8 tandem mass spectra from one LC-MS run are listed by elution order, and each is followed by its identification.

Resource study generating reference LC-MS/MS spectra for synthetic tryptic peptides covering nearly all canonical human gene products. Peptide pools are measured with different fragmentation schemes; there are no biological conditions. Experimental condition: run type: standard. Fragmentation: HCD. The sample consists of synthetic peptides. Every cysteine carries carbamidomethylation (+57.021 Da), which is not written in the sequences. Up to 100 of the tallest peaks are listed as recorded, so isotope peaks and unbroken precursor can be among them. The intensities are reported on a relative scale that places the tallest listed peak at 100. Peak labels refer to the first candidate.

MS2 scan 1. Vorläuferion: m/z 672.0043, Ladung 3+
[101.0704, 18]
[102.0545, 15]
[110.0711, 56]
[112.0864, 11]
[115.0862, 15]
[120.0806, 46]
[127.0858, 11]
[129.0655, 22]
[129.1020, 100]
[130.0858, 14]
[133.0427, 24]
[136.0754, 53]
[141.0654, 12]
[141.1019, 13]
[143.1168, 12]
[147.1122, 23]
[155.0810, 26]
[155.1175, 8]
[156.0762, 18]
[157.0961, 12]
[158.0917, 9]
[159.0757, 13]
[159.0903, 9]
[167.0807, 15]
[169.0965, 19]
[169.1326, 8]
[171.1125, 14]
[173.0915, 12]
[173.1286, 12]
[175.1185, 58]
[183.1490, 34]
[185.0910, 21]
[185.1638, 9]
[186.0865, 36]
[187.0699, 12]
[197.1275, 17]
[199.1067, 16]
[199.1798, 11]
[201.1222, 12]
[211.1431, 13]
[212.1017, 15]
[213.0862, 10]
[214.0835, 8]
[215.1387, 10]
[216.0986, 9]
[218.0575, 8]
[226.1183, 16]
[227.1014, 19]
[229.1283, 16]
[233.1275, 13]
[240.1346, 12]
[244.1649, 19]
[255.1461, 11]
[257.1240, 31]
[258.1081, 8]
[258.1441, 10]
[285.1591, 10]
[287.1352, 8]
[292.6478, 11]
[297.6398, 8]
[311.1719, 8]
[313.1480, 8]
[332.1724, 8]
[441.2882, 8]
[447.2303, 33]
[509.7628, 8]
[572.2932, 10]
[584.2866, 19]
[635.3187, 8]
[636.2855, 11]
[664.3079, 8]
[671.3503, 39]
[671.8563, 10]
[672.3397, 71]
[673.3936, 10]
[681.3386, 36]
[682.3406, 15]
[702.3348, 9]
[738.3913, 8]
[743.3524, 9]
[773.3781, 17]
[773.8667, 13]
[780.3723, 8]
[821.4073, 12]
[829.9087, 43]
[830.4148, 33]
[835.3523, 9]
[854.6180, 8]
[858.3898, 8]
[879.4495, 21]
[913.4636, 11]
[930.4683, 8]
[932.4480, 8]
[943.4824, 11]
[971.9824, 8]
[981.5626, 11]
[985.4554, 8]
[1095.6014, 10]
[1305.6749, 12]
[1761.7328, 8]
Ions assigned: 175.1185: y1 +R | 447.2303: y5 | 584.2866: y6 +H | 292.6478: y6++ | 681.3386: y7 +P | 773.3781: y15++ | 829.9087: y16++ +L | 879.4495: y17++ +V | 943.4824: y19++ +GA | 971.9824: y20++ +G | 129.0655: b2 +AG | 186.0865: b3 +G | 257.1240: b4 +A | 664.3079: y7-NH3 | 332.1724: y7-H2O++ | 821.4073: y16-NH3++ | 101.0704: a2 | 158.0917: a3 | 229.1283: a4 | 216.0986: int(GGT) | 240.1346: int(LSG-H2O) | 258.1441: int(LSG) | 110.0711: H immonium | 112.0864: R-NH3 immonium | 120.0806: F immonium | 133.0427: C(cam) immonium | 682.3406: y7 iso1 | 830.4148: y16++ iso1
Matches:
1. AGGAVLSGRGSLCFPHGGTGR: 99%
Theoretical neutral mass: 2012.9963 Da; Bond coverage: 10 of 20

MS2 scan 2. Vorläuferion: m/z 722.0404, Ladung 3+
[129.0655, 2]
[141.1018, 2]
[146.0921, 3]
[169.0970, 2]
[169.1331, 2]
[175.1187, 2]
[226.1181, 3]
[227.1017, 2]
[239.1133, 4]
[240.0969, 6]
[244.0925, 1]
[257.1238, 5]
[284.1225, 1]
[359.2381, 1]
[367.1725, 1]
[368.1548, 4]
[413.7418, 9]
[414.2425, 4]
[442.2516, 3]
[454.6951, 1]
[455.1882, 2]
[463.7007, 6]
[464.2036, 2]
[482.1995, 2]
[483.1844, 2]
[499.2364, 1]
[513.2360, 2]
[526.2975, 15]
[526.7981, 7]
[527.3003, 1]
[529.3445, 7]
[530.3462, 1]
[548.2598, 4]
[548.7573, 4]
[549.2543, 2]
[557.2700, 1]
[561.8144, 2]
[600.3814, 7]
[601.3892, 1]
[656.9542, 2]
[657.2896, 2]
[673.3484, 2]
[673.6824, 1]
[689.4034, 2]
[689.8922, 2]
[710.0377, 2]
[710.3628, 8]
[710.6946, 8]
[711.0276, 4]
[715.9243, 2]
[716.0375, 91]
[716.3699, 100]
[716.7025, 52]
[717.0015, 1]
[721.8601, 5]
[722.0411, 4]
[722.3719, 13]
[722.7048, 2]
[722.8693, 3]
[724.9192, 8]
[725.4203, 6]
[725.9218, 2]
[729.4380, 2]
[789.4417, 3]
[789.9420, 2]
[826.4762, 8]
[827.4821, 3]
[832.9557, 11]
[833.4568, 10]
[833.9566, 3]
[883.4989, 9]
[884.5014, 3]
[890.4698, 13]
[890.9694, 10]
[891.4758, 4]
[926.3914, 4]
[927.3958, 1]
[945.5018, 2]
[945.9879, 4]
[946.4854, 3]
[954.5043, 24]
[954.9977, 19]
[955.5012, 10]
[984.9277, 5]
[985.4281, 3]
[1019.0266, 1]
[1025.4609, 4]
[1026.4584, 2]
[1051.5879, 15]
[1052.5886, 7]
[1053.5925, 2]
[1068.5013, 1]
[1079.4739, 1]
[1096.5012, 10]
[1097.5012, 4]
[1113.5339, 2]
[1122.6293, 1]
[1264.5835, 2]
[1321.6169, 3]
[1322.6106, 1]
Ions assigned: 175.1187: y1 +R | 359.2381: y3 +AL | 529.3445: y5 +GL | 600.3814: y6 +A | 826.4762: y8 +PE | 413.7418: y8++ | 883.4989: y9 +G | 442.2516: y9++ | 1051.5879: y11 +PA | 526.2975: y11++ | 1122.6293: y12 +A | 561.8144: y12++ | 689.4034: y14++ +RV | 724.9192: y15++ +A | 789.4417: y16++ +E | 832.9557: y17++ +S | 890.4698: y18++ +D | 954.5043: y19++ +Q | 257.1238: b2 +QQ | 1113.5339: b10 | 557.2700: b10++ | 945.5018: y19-H2O++ | 945.9879: y19-NH3++ | 239.1133: b2-H2O | 240.0969: b2-NH3 | 367.1725: b3-H2O | 368.1548: b3-NH3 | 482.1995: b4-H2O | 483.1844: b4-NH3 | 926.3914: b8-NH3 | 463.7007: b8-NH3++ | 1025.4609: b9-NH3 | 513.2360: b9-NH3++ | 1096.5012: b10-NH3 | 548.2598: b10-H2O++ | 548.7573: b10-NH3++ | 1264.5835: b12-NH3 | 1321.6169: b13-NH3 | 716.0375: prec-H2O+++ | 722.0411: prec+++ | 129.0655: int(AG) | 141.1018: int(AP-CO) | 169.0970: int(AP) | 226.1181: int(PAG) | 227.1017: int(PE) | 244.0925: int(QD) | 284.1225: int(GPE) | 414.2425: y8++ iso1 | 464.2036: b8-NH3++ iso1 | 526.7981: y11++ iso1 | 527.3003: y11++ iso2 | 530.3462: y5 iso1 | 549.2543: b10-NH3++ iso1 | 601.3892: y6 iso1 | 716.3699: prec-H2O+++ iso1 | 716.7025: prec-H2O+++ iso2 | 725.4203: y15++ iso1 | 725.9218: y15++ iso2 | 789.9420: y16++ iso1 | 827.4821: y8 iso1 | 833.4568: y17++ iso1 | 833.9566: y17++ iso2 | 884.5014: y9 iso1 | 890.9694: y18++ iso1 | 891.4758: y18++ iso2 | 927.3958: b8-NH3 iso1 | 946.4854: y19-NH3++ iso1 | 954.9977: y19++ iso1 | 955.5012: y19++ iso2 | 1026.4584: b9-NH3 iso1 | 1052.5886: y11 iso1 | 1053.5925: y11 iso2 | 1097.5012: b10-NH3 iso1 | 1322.6106: b13-NH3 iso1
Matches:
1. QQQDSEARVAPAGPEAGLALR: 99%
Theoretical neutral mass: 2163.1032 Da; Bond coverage: 14 of 20

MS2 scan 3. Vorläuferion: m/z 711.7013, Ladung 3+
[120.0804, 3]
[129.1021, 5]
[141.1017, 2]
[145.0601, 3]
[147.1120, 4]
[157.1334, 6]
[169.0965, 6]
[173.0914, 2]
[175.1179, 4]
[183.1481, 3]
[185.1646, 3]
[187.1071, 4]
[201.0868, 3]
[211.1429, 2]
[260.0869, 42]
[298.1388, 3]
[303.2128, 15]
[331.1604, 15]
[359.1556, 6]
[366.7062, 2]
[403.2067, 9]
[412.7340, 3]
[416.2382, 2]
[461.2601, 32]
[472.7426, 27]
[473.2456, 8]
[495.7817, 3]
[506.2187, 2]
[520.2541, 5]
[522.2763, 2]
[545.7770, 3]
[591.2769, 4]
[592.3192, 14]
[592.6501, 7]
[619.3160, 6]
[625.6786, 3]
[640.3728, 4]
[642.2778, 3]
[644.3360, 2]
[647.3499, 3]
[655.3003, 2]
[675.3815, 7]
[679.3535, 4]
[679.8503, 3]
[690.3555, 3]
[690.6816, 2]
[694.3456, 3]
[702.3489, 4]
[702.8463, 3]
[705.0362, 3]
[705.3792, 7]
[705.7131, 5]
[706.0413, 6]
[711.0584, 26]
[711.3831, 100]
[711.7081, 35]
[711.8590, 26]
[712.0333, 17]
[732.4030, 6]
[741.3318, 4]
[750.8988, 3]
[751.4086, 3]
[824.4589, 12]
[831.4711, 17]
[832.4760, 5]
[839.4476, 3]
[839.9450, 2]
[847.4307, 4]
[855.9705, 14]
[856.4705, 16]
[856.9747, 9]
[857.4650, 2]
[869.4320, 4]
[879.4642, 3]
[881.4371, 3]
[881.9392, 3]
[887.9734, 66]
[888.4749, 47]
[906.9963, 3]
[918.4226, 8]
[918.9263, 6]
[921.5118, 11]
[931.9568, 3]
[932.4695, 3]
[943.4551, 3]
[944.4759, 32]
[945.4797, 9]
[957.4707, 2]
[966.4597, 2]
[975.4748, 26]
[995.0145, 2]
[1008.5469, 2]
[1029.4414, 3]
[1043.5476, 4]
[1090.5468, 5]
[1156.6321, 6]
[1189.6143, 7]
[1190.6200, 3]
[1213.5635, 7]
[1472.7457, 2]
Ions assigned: 175.1179: y1 +R | 303.2128: y2 +K | 675.3815: y6 | 847.4307: y8 +GD | 944.4759: y9 +P | 472.7426: y9++ | 1043.5476: y10 +V | 522.2763: y10++ | 1156.6321: y11 +L | 839.4476: y16++ | 887.9734: y17++ +P | 995.0145: y19++ +DV | 145.0601: b2 +SG | 260.0869: b3 +D | 359.1556: b4 +V | 741.3318: b8 | 1090.5468: b11 +HVL | 545.7770: b11++ | 1189.6143: b12 +V | 879.4642: y17-NH3++ | 331.1604: a4 | 619.3160: int(PGVEHV) | 473.2456: y9++ iso1 | 839.9450: y16++ iso1 | 888.4749: y17++ iso1 | 945.4797: y9 iso1 | 1190.6200: b12 iso1
Matches:
1. SGDVPGVEHVLVPGDTGVDKR: 99%
Theoretical neutral mass: 2132.0862 Da; Bond coverage: 12 of 20

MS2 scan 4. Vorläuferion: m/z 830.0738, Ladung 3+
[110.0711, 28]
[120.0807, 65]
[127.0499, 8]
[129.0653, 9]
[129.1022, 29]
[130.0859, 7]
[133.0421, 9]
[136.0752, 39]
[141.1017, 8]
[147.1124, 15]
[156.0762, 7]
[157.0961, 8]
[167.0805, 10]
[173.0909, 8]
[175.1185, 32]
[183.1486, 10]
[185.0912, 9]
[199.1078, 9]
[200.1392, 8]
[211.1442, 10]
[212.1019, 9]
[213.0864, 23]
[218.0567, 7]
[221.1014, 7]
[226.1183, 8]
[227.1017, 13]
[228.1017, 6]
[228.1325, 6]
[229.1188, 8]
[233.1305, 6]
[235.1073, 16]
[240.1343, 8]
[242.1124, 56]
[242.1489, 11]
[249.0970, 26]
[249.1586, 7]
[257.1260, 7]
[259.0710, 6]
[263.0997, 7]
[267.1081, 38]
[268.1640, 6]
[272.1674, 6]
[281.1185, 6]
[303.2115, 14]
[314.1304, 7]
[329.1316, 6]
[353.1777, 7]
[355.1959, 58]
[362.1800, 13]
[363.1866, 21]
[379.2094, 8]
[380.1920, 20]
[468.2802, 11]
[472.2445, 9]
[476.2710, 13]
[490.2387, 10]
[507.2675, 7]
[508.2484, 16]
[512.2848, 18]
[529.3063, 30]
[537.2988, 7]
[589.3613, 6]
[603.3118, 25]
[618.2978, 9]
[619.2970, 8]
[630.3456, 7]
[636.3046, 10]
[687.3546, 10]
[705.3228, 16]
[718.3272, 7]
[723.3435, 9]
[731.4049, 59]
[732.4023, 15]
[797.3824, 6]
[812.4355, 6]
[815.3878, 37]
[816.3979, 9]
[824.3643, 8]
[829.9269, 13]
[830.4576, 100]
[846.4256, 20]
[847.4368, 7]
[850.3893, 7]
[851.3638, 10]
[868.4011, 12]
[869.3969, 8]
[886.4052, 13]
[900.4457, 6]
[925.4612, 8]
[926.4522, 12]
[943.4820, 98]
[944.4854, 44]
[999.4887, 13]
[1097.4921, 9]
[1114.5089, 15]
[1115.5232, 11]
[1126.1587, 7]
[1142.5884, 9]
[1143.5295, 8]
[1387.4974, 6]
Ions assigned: 147.1124: y1 +K | 303.2115: y2 +R | 529.3063: y4 +PE | 630.3456: y5 +T | 731.4049: y6 +T | 846.4256: y7 +D | 943.4820: y8 +P | 472.2445: y8++ | 267.1081: b2 +EH | 380.1920: b3 +L | 508.2484: b4 +Q | 636.3046: b5 +Q | 723.3435: b6 +S | 362.1800: b6++ | 886.4052: b7 +Y | 999.4887: b8 +I | 1114.5089: b9 +D | 129.1022: y1-H2O | 130.0859: y1-NH3 | 512.2848: y4-NH3 | 925.4612: y8-H2O | 926.4522: y8-NH3 | 249.0970: b2-H2O | 490.2387: b4-H2O | 618.2978: b5-H2O | 705.3228: b6-H2O | 868.4011: b7-H2O | 1097.4921: b9-NH3 | 183.1486: int(IP-CO) | 185.0912: int(PD-CO) | 199.1078: int(TP) | 200.1392: int(NI-CO) | 211.1442: int(IP) | 213.0864: int(PD) | 227.1017: int(PE) | 228.1325: int(NI) | 229.1188: int(ID) | 235.1073: int(DF-CO) | 242.1489: int(LQ) | 257.1260: int(QQ) | 263.0997: int(DF) | 379.2094: int(HLQ) | 507.2675: int(HLQQ) | 110.0711: H immonium | 120.0807: F immonium | 136.0752: Y immonium | 732.4023: y6 iso1 | 869.3969: b7-H2O iso1 | 944.4854: y8 iso1
Matches:
1. EHLQQSYIDFGNIPDTTPERK: 99%
Theoretical neutral mass: 2487.2030 Da; Bond coverage: 15 of 20

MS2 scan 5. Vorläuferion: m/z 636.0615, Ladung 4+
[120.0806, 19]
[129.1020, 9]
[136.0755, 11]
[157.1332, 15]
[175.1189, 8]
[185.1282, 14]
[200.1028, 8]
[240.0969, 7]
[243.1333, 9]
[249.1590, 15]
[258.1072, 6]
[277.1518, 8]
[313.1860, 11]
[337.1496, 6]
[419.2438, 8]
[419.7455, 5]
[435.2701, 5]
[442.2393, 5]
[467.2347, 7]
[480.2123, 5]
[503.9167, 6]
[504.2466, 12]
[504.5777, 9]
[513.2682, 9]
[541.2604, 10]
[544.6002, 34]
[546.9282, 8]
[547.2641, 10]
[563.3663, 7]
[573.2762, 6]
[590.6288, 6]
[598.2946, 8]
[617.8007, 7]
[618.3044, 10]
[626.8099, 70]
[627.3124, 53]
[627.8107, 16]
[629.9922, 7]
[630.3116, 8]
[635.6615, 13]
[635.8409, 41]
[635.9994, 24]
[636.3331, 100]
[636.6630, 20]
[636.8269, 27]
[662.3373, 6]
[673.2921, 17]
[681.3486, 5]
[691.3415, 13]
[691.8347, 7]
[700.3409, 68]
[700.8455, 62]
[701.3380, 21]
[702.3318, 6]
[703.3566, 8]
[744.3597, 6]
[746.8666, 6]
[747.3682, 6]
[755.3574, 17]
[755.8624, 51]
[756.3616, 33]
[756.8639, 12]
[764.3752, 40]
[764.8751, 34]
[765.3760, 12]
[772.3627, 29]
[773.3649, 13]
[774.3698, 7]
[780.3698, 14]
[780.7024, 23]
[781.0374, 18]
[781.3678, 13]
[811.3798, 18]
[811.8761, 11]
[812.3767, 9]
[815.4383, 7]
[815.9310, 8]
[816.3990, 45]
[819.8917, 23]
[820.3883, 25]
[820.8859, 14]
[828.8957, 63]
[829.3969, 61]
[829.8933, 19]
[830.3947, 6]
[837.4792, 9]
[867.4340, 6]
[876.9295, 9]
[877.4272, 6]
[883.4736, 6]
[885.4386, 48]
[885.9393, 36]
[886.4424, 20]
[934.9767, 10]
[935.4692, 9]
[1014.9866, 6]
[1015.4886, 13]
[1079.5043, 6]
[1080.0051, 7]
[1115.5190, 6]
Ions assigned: 175.1189: y1 +R | 435.2701: y3 +FI | 563.3663: y4 +K | 837.4792: y6 +HH | 419.2438: y6++ | 598.2946: y9++ +NED | 626.8099: y10++ +G | 700.3409: y11++ +F | 467.2347: y11+++ | 764.3752: y12++ +Q | 828.8957: y13++ +E | 590.6288: y14+++ +L | 934.9767: y15++ +V | 1079.5043: y17++ +EC | 185.1282: b2 +LA | 313.1860: b3 +Q | 513.2682: b5 +AE | 673.2921: b6 +C | 772.3627: b7 +V | 885.4386: b8 +L | 617.8007: y10-H2O++ | 618.3044: y10-NH3++ | 691.3415: y11-H2O++ | 691.8347: y11-NH3++ | 755.3574: y12-H2O++ | 755.8624: y12-NH3++ | 819.8917: y13-H2O++ | 820.3883: y13-NH3++ | 876.9295: y14-NH3++ | 867.4340: b8-H2O | 157.1332: a2 | 200.1028: int(AQ) | 240.0969: int(EQ-H2O) | 243.1333: int(LE) | 258.1072: int(EQ) | 120.0806: F immonium | 419.7455: y6++ iso1 | 627.3124: y10++ iso1 | 627.8107: y10++ iso2 | 700.8455: y11++ iso1 | 756.3616: y12-NH3++ iso1 | 756.8639: y12-NH3++ iso2 | 764.8751: y12++ iso1 | 765.3760: y12++ iso2 | 773.3649: b7 iso1 | 774.3698: b7 iso2 | 820.8859: y13-NH3++ iso1 | 829.3969: y13++ iso1 | 829.8933: y13++ iso2 | 830.3947: y13++ iso3 | 877.4272: y14-NH3++ iso1 | 886.4424: b8 iso1 | 1080.0051: y17++ iso1
Matches:
1. LAQAECVLEQFGNEDHHKFIR: 99%
Theoretical neutral mass: 2540.2230 Da; Bond coverage: 15 of 20

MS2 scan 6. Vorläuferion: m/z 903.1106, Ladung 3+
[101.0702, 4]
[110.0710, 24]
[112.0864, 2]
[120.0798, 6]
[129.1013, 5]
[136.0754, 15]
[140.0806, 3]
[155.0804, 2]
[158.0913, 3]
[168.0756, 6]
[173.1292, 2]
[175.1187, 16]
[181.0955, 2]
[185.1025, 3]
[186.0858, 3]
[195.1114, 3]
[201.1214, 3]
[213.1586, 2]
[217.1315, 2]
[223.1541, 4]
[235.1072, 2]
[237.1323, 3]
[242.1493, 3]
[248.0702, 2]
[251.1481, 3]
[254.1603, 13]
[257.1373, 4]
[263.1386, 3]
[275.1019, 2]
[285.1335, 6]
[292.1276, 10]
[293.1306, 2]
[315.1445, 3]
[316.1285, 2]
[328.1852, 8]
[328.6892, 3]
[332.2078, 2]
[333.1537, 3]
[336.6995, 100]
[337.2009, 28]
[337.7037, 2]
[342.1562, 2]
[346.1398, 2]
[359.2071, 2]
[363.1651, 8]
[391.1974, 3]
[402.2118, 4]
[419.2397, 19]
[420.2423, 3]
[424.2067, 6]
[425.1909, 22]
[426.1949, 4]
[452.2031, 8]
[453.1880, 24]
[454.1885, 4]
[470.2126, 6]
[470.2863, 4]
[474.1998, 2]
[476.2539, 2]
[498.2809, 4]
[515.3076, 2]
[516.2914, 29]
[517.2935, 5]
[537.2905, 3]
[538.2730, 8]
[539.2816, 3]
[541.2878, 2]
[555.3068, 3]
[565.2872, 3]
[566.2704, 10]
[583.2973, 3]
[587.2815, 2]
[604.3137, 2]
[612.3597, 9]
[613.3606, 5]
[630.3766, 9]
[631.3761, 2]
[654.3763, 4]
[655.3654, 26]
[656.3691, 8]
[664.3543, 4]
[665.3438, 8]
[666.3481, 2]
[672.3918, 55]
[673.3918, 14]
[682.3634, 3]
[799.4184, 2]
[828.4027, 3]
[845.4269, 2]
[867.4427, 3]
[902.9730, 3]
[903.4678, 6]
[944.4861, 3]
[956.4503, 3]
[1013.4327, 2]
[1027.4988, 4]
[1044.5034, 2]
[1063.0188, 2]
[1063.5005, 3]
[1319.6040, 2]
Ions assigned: 175.1187: y1 +R | 419.2397: y3 +PF | 672.3918: y5 +PR | 336.6995: y5++ | 1044.5034: y8 +CPD | 566.2704: y9++ +S | 1063.0188: y17++ | 186.0858: b2 +QG | 333.1537: b3 +F | 470.2126: b4 +H | 583.2973: b5 +I | 682.3634: b6 +V | 845.4269: b7 +Y | 402.2118: y3-NH3 | 655.3654: y5-NH3 | 328.1852: y5-NH3++ | 867.4427: y7-NH3 | 168.0756: b2-H2O | 315.1445: b3-H2O | 316.1285: b3-NH3 | 452.2031: b4-H2O | 453.1880: b4-NH3 | 565.2872: b5-H2O | 664.3543: b6-H2O | 665.3438: b6-NH3 | 828.4027: b7-NH3 | 956.4503: b8-NH3 | 1027.4988: b9-NH3 | 101.0702: a1 | 158.0913: a2 | 213.1586: int(IV) | 223.1541: int(HI-CO) | 235.1072: int(AY) | 242.1493: int(QL) | 248.0702: int(SC) | 251.1481: int(HI) | 254.1603: int(PR) | 257.1373: int(FH-CO) | 263.1386: int(VY) | 285.1335: int(FH) | 292.1276: int(YQ) | 342.1562: int(GFH) | 363.1651: int(YQA) | 391.1974: int(VYQ) | 498.2809: int(PRPF) | 110.0710: H immonium | 112.0864: R-NH3 immonium | 120.0798: F immonium | 136.0754: Y immonium | 293.1306: int(YQ) iso1 | 328.6892: y5-NH3++ iso1 | 337.2009: y5++ iso1 | 337.7037: y5++ iso2 | 420.2423: y3 iso1 | 454.1885: b4-NH3 iso1 | 656.3691: y5-NH3 iso1 | 666.3481: b6-NH3 iso1 | 673.3918: y5 iso1
Matches:
1. QGFHIVYQAYQLQSCPDPRPFR: 99%
Theoretical neutral mass: 2706.3125 Da; Bond coverage: 11 of 21

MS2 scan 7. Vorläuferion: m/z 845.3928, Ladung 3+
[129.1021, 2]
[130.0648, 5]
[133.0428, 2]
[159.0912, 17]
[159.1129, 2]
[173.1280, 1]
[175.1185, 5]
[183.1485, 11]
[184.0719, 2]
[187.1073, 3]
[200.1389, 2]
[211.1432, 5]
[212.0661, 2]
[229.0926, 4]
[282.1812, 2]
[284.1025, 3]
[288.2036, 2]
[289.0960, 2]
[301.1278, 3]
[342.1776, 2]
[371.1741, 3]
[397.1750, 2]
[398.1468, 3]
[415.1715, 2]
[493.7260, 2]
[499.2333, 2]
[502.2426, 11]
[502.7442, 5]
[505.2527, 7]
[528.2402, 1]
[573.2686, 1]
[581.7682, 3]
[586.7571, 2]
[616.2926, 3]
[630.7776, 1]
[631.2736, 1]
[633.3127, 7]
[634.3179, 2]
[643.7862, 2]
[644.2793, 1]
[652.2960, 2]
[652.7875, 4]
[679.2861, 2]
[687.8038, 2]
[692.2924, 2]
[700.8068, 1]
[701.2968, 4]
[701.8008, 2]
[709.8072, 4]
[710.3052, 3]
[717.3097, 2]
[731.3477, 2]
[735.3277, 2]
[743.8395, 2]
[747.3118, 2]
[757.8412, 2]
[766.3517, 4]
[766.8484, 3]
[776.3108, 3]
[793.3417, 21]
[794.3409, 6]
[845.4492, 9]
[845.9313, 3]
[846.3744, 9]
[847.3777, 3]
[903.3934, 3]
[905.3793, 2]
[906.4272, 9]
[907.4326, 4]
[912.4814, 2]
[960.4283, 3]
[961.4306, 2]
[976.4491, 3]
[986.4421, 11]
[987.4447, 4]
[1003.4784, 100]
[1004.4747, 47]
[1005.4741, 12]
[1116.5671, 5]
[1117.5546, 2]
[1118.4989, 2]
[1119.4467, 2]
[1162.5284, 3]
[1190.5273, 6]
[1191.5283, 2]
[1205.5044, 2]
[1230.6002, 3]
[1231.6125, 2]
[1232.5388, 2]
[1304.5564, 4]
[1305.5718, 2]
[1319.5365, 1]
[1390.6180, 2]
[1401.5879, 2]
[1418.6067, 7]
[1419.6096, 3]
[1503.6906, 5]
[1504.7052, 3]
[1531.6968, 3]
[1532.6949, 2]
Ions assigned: 175.1185: y1 +R | 288.2036: y2 +L | 505.2527: y4 +GC | 633.3127: y5 +Q | 793.3417: y6 +C | 397.1750: y6++ | 906.4272: y7 +I | 1003.4784: y8 +P | 502.2426: y8++ | 1116.5671: y9 +L | 1230.6002: y10 +N | 187.1073: b2 +VS | 731.3477: b6 | 903.3934: b8 +DG | 1190.5273: b10 +TW | 1304.5564: b11 +N | 652.7875: b11++ | 1418.6067: b12 +N | 709.8072: b12++ | 1531.6968: b13 +L | 766.3517: b13++ | 616.2926: y5-NH3 | 776.3108: y6-NH3 | 282.1812: b3-H2O | 986.4421: b9-H2O | 493.7260: b9-H2O++ | 586.7571: b10-H2O++ | 643.7862: b11-H2O++ | 644.2793: b11-NH3++ | 1401.5879: b12-NH3 | 700.8068: b12-H2O++ | 701.2968: b12-NH3++ | 757.8412: b13-NH3++ | 159.1129: a2 | 1162.5284: a10 | 1390.6180: a12 | 1503.6906: a13 | 183.1485: int(LP-CO) | 211.1432: int(LP) | 229.0926: int(NN) | 289.0960: int(CQ) | 301.1278: int(WN) | 342.1776: int(NNL) | 371.1741: int(PIC) | 415.1715: int(WNN) | 499.2333: int(PICQ) | 133.0428: C(cam) immonium | 159.0912: W immonium | 502.7442: y8++ iso1 | 634.3179: y5 iso1 | 701.8008: b12-NH3++ iso1 | 710.3052: b12++ iso1 | 766.8484: b13++ iso1 | 794.3409: y6 iso1 | 907.4326: y7 iso1 | 987.4447: b9-H2O iso1 | 1004.4747: y8 iso1 | 1005.4741: y8 iso2 | 1191.5283: b10 iso1 | 1231.6125: y10 iso1 | 1419.6096: b12 iso1 | 1504.7052: a13 iso1 | 1532.6949: b13 iso1
Matches:
1. VSLCRDDGTWNNLPICQGCLR: 99%
Theoretical neutral mass: 2533.1624 Da; Bond coverage: 13 of 20

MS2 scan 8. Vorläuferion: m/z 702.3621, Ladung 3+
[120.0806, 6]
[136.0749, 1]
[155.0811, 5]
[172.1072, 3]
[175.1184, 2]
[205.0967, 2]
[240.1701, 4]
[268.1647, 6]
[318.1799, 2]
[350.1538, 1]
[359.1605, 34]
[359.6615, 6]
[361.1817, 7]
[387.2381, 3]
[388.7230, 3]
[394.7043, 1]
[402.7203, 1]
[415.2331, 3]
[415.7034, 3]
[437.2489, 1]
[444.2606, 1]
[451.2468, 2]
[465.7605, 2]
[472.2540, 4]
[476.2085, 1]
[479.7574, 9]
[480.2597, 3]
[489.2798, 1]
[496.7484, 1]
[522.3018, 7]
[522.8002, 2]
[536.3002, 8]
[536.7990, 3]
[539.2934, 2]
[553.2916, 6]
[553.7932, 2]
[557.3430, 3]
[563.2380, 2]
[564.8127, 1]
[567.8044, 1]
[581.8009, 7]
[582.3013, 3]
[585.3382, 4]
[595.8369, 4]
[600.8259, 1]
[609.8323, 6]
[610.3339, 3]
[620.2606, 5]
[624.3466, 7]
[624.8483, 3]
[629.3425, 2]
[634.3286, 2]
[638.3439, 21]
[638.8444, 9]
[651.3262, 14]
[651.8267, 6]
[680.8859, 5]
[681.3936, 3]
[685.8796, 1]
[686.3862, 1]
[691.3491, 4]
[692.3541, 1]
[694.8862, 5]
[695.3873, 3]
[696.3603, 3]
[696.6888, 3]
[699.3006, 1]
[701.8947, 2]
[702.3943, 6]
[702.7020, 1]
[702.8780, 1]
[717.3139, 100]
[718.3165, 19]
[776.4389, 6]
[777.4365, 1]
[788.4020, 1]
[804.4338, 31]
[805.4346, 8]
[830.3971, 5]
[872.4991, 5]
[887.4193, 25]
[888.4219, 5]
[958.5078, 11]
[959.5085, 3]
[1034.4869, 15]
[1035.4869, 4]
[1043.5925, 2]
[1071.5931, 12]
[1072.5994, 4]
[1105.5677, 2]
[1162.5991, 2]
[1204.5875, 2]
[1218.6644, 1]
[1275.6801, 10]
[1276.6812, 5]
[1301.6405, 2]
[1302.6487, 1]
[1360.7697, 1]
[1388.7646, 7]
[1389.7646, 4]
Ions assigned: 175.1184: y1 +R | 361.1817: y3 +GE | 476.2085: y4 +D | 563.2380: y5 +S | 620.2606: y6 +G | 717.3139: y7 +P | 359.1605: y7++ | 830.3971: y8 +L | 415.7034: y8++ | 887.4193: y9 +G | 1034.4869: y10 +F | 1204.5875: y12 +GL | 1301.6405: y13 +P | 651.3262: y13++ | 634.3286: b6 | 691.3491: b7 +G | 804.4338: b8 +L | 402.7203: b8++ | 451.2468: b9++ +P | 958.5078: b10 +G | 479.7574: b10++ | 1071.5931: b11 +L | 536.3002: b11++ | 1218.6644: b12 +F | 609.8323: b12++ | 1275.6801: b13 +G | 638.3439: b13++ | 1388.7646: b14 +L | 694.8862: b14++ | 699.3006: y7-H2O | 350.1538: y7-H2O++ | 600.8259: b12-H2O++ | 629.3425: b13-H2O++ | 685.8796: b14-H2O++ | 776.4389: a8 | 1043.5925: a11 | 1360.7697: a14 | 696.3603: prec-H2O+++ | 155.0811: int(PG) | 205.0967: int(FG) | 268.1647: int(GLP) | 318.1799: int(GLF) | 415.2331: int(PGLF) | 472.2540: int(PGLFG) | 585.3382: int(PGLFGL) | 120.0806: F immonium | 136.0749: Y immonium | 359.6615: y7++ iso1 | 480.2597: b10++ iso1 | 536.7990: b11++ iso1 | 610.3339: b12++ iso1 | 638.8444: b13++ iso1 | 651.8267: y13++ iso1 | 686.3862: b14-H2O++ iso1 | 692.3541: b7 iso1 | 695.3873: b14++ iso1 | 696.6888: prec-H2O+++ iso1 | 718.3165: y7 iso1 | 777.4365: a8 iso1 | 805.4346: b8 iso1 | 888.4219: y9 iso1 | 959.5085: b10 iso1 | 1035.4869: y10 iso1 | 1072.5994: b11 iso1 | 1276.6812: b13 iso1 | 1302.6487: y13 iso1 | 1389.7646: b14 iso1
Matches:
1. GSRGYIGLPGLFGLPGSDGER: 99%
Theoretical neutral mass: 2104.0702 Da; Bond coverage: 14 of 20